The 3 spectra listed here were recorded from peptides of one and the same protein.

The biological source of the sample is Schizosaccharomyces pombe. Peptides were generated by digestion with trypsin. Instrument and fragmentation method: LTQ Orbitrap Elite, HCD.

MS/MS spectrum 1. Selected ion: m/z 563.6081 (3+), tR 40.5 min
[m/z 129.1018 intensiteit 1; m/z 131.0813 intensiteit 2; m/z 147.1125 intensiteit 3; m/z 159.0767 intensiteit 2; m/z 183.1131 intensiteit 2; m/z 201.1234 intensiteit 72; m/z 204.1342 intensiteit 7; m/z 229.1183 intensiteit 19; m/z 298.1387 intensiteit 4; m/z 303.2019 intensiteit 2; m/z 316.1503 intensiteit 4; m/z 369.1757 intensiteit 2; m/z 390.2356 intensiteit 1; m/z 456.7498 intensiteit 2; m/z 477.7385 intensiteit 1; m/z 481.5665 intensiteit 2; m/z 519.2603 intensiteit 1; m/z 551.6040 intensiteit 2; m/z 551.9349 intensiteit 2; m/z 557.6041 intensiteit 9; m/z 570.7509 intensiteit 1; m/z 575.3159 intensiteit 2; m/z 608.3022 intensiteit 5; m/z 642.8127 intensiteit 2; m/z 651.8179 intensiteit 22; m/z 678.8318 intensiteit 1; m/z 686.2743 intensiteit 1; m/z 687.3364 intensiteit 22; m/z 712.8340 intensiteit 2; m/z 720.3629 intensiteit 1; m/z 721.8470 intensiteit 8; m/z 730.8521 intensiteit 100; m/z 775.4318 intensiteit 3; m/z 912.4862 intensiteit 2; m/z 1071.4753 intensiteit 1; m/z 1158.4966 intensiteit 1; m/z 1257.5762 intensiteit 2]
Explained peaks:
* 147.1125 = y1
* 204.1342 = y2
* 303.2019 = y3
* 390.2356 = y4
* 575.3159 = y6
* 775.4318 = y8
* 912.4862 = y9
* 456.7498 = y9^2+
* 608.3022 = y12^2+
* 651.8179 = y13^2+
* 687.3364 = y14^2+
* 730.8521 = y15^2+
* 229.1183 = b2
* 316.1503 = b3
* 129.1018 = y1-H2O
* 642.8127 = y13-H2O^2+
* 721.8470 = y15-H2O^2+
* 298.1387 = b3-H2O
* 369.1757 = b4-H2O
* 201.1234 = a2
* 557.6041 = p-H2O^3+
* 131.0813 = internal-SA-CO
* 159.0767 = internal-SA
Rank 1: DLSASSTDHSLNASVGK - 99%

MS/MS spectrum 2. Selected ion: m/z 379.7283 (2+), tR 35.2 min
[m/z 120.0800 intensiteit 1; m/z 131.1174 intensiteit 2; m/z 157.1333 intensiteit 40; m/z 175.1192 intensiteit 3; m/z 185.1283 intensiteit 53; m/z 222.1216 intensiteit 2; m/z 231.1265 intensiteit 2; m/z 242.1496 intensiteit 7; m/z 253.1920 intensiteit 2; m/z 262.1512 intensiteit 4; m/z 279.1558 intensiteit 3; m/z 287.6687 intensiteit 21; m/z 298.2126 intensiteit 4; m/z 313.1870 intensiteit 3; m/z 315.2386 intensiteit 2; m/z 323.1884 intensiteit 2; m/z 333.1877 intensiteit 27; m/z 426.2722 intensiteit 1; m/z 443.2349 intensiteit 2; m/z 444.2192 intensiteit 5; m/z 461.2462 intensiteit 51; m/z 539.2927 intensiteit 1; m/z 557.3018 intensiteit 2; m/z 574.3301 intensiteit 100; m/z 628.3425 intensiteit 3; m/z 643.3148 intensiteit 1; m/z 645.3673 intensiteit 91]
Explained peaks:
* 175.1192 = y1
* 262.1512 = y2
* 333.1877 = y3
* 461.2462 = y4
* 231.1265 = y4^2+
* 574.3301 = y5
* 287.6687 = y5^2+
* 645.3673 = y6
* 323.1884 = y6^2+
* 185.1283 = b2
* 298.2126 = b3
* 426.2722 = b4
* 443.2349 = y4-H2O
* 444.2192 = y4-NH3
* 222.1216 = y4-H2O^2+
* 557.3018 = y5-NH3
* 279.1558 = y5-NH3^2+
* 628.3425 = y6-NH3
* 157.1333 = a2
* 242.1496 = internal-LQ
* 313.1870 = internal-ALQ
Rank 1: IALQASR - 99%

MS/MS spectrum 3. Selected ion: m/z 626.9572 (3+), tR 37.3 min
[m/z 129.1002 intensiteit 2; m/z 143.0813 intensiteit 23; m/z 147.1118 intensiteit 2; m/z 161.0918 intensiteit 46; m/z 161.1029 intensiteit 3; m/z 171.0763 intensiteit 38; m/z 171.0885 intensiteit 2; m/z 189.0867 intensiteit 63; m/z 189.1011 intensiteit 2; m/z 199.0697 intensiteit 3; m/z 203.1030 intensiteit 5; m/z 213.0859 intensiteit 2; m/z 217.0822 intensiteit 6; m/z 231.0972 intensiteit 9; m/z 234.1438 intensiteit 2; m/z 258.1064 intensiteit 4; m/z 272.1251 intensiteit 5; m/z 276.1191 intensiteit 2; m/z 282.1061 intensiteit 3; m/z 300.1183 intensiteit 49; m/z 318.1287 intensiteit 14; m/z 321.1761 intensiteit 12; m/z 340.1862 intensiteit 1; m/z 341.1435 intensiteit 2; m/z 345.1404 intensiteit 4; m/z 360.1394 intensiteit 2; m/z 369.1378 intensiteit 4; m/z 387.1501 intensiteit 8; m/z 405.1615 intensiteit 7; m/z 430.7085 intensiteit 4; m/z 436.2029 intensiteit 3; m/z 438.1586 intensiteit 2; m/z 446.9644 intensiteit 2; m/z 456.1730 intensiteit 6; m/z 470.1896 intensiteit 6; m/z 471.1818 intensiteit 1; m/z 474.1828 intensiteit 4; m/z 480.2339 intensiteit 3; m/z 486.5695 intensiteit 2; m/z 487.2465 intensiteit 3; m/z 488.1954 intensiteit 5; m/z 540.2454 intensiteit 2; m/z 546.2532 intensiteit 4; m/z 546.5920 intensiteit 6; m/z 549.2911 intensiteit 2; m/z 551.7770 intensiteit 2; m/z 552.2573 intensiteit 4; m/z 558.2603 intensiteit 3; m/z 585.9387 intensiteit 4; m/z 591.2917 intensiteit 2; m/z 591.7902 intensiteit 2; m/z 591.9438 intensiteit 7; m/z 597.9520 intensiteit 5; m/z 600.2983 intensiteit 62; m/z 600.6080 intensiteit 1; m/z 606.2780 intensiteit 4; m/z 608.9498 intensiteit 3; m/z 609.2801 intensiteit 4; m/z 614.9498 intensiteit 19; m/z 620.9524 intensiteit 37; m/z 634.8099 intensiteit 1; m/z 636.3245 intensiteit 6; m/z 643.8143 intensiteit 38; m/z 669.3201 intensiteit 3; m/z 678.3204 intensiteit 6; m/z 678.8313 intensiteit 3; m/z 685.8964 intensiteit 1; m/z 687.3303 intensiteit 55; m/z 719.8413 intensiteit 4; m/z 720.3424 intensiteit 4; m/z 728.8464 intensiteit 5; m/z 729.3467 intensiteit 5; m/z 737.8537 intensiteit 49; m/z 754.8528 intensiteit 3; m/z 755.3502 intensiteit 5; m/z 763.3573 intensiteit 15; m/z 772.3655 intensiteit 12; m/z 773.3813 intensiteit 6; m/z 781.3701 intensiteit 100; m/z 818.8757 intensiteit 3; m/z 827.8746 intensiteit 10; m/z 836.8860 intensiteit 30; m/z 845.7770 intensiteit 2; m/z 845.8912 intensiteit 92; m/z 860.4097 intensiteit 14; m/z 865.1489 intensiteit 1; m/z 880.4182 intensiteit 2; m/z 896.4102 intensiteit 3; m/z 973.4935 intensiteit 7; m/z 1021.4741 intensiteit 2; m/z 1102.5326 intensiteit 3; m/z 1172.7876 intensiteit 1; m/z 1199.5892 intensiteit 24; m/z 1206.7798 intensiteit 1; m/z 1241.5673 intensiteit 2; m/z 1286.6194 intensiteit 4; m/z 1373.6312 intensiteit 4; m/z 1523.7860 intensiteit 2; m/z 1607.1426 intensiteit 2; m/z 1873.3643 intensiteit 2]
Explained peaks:
* 147.1118 = y1
* 234.1438 = y2
* 321.1761 = y3
* 161.0918 = y3^2+
* 436.2029 = y4
* 549.2911 = y5
* 636.3245 = y6
* 773.3813 = y7
* 860.4097 = y8
* 430.7085 = y8^2+
* 973.4935 = y9
* 487.2465 = y9^2+
* 1102.5326 = y10
* 551.7770 = y10^2+
* 1199.5892 = y11
* 600.2983 = y11^2+
* 1286.6194 = y12
* 643.8143 = y12^2+
* 687.3303 = y13^2+
* 737.8537 = y14^2+
* 781.3701 = y15^2+
* 845.8912 = y16^2+
* 896.4102 = y17^2+
* 189.0867 = b2
* 318.1287 = b3
* 405.1615 = b4
* 591.2917 = y11-H2O^2+
* 591.7902 = y11-NH3^2+
* 634.8099 = y12-H2O^2+
* 678.3204 = y13-H2O^2+
* 728.8464 = y14-H2O^2+
* 729.3467 = y14-NH3^2+
* 772.3655 = y15-H2O^2+
* 836.8860 = y16-H2O^2+
* 171.0763 = b2-H2O
* 300.1183 = b3-H2O
* 387.1501 = b4-H2O
* 488.1954 = b5-H2O
* 620.9524 = p-H2O^3+
* 199.0697 = internal-ES-H2O
* 203.1030 = internal-TE-CO
* 213.0859 = internal-TE-H2O
* 217.0822 = internal-ES
* 231.0972 = internal-TE
* 258.1064 = internal-STS-H2O
* 272.1251 = internal-SSP
* 276.1191 = internal-STS
* 340.1862 = internal-PEL
Rank 1: STESTSSPELSHSLDSSK - 99%

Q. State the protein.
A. Peptidyl-prolyl cis-trans isomerase cyp8 (cyp8, Q09928).

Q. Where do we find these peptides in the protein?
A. IALQASR (196-202), STESTSSPELSHSLDSSK (205-222), DLSASSTDHSLNASVGK (466-482).

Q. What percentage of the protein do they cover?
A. Out of 516 residues, 42; that is 8%.